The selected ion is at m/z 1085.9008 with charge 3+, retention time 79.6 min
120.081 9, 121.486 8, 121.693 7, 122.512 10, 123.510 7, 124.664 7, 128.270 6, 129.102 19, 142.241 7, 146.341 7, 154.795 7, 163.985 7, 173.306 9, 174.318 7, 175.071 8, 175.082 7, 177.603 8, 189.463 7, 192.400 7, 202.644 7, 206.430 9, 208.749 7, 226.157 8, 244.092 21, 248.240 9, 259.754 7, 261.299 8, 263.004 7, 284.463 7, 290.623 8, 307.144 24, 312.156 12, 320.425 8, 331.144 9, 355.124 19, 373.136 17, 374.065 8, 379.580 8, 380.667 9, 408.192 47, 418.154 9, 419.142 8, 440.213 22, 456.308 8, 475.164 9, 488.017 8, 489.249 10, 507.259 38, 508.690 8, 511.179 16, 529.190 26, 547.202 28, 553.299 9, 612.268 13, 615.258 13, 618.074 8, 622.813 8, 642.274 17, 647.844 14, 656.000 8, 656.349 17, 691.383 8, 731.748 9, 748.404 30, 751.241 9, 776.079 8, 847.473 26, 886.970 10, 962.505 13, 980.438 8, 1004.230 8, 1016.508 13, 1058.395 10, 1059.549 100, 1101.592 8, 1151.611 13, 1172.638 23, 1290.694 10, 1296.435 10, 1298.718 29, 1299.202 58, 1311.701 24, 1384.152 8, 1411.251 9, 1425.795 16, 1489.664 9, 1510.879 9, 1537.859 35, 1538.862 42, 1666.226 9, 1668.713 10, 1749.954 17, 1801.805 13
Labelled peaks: 307.14: y_2 +C[Carbamidomethyl]K, 408.19: y_3 +T, 507.26: y_4 +V, 691.38: y_6 +AI, 748.40: y_7 +G, 847.47: y_8 +V, 962.51: y_9 +D, 1059.55: y_10 +P, 1172.64: y_11 +L, 1298.72: y_24^2, 175.07: b_2 +SS, 419.14: b_4 +EN[Deamidated], 547.20: b_6 +GA, 129.10: y_1-18, 489.25: y_4-18, 529.19: b_6-18, 642.27: b_7-18, 244.09: N[Deamidated]GA internal, 312.16: PDV internal, 373.14: EN[Deamidated]GA internal, 440.21: PDVGA internal, 553.30: PDVGAI internal
Peptide: SSEN[Deamidated]GALPVVSVVRETESQLLPDVGAIVTC[Carbamidomethyl]K (prob. 90%)
PTMs: deamidation on N4 and carbamidomethylation on C30 | Elemental formula: C139H235N37O50S | Theoretical neutral mass: 3254.6704 Da | Explained intensity: 41% | Backbone bonds with an ion: 13 of 30 | Species: Homo sapiens | Order taken from the database: E3-N4, G5-A6, P8-L20, A26-I27, C30-K31

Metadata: The sample under study is from Homo sapiens. Sample conditions: clinical group: histologically normal; time: fetal; material: ovary; extract: basic reversed-phase peptide fractionation; method: basic reversed-phase fractionation, LTQ Orbitrap Elite; fraction: 15. Digestion protease: trypsin. MS2 fragmentation method: HCD.